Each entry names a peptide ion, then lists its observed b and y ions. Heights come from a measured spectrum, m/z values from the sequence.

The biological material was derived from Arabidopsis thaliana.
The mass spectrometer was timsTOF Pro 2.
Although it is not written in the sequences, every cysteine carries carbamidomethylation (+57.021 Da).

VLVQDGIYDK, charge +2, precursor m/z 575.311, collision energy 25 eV
[
213.160(7) <b2>
425.203(6) <y3>
538.287(12) <y4>
555.314(9) <b5>
595.309(57) <y5>
937.463(100) <y8>
1003.509(11) <b9>
]

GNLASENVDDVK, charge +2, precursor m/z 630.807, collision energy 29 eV
[
285.156(71) <b3>
356.193(94) <b4>
361.208(100) <y3>
476.235(56) <y4>
575.304(53) <y5>
689.346(36) <y6>
785.379(32) <b8>
818.389(10) <y7>
905.421(42) <y8>
976.458(49) <y9>
1089.542(34) <y10>
]

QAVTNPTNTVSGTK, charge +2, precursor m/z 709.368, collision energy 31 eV
[
592.330(90) <y6>
706.373(26) <y7>
904.473(96) <y9>
1018.516(100) <y10>
1119.564(44) <y11>
]

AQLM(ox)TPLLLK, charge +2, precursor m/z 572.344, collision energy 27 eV
[
561.270(100) <b5>
583.418(97) <y5>
684.465(61) <y6>
831.501(90) <y7>
884.491(86) <b8>
944.585(47) <y8>
]

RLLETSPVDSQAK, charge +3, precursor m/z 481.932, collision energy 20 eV
[
372.698(99) <y7++>
433.241(32) <y4>
512.319(81) <b4>
548.267(98) <y5>
613.367(43) <b5>
647.336(89) <y6>
700.399(100) <b6>
744.389(64) <y7>
]

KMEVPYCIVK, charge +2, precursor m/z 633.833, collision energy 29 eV
[
389.185(23) <b3>
488.254(61) <b4>
748.370(100) <b6>
779.412(71) <y6>
878.480(20) <y7>
1007.523(19) <y8>
1021.485(20) <b8>
1120.553(23) <b9>
1138.563(30) <y9>
]

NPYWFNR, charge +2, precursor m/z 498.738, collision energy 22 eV
[
375.166(75) <b3>
436.230(71) <y3>
561.246(71) <b4>
622.310(100) <y4>
785.373(72) <y5>
882.426(32) <y6>
]

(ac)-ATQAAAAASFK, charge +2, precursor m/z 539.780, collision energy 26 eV
[
343.161(88) <b3>
485.235(56) <b5>
523.287(78) <y5>
556.273(20) <b6>
594.325(77) <y6>
627.310(53) <b7>
665.362(100) <y7>
736.399(82) <y8>
864.457(58) <y9>
]

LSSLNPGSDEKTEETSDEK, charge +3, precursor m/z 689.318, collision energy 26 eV
[
288.155(51) <b3>
401.239(56) <b4>
515.282(54) <b5>
615.304(63) <b12++>
727.810(51) <y13++>
776.336(64) <y14++>
837.347(23) <y7>
933.416(100) <y17++>
976.932(62) <y18++>
]

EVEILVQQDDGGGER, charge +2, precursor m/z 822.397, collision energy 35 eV
[
358.161(74) <b3>
471.245(39) <b4>
475.226(100) <y5>
584.329(80) <b5>
590.253(49) <y6>
683.397(21) <b6>
833.338(86) <y8>
939.515(82) <b8>
961.397(92) <y9>
1060.465(44) <y10>
1173.549(34) <y11>
]

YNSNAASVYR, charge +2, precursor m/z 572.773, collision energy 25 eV
[
278.114(39) <b2>
338.182(66) <y2>
365.146(64) <b3>
524.283(63) <y4>
595.320(33) <y5>
621.263(30) <b6>
666.357(52) <y6>
780.400(100) <y7>
867.432(68) <y8>
981.475(67) <y9>
]

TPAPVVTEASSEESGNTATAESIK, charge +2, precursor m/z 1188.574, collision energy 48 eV
[
547.309(75) <y5>
565.334(60) <b6>
648.356(85) <y6>
795.425(100) <b8>
866.462(54) <b9>
991.505(29) <y10>
1078.537(40) <y11>
1169.568(45) <b12>
1207.580(31) <y12>
]

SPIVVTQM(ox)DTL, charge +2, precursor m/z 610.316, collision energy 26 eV
[
298.176(48) <b3>
397.245(75) <b4>
597.361(100) <b6>
724.318(41) <y6>
823.387(47) <y7>
872.455(57) <b8>
987.482(79) <b9>
]

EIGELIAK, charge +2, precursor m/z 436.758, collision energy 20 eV
[
243.134(77) <b2>
331.234(46) <y3>
444.318(52) <y4>
573.361(35) <y5>
630.382(100) <y6>
743.466(29) <y7>
]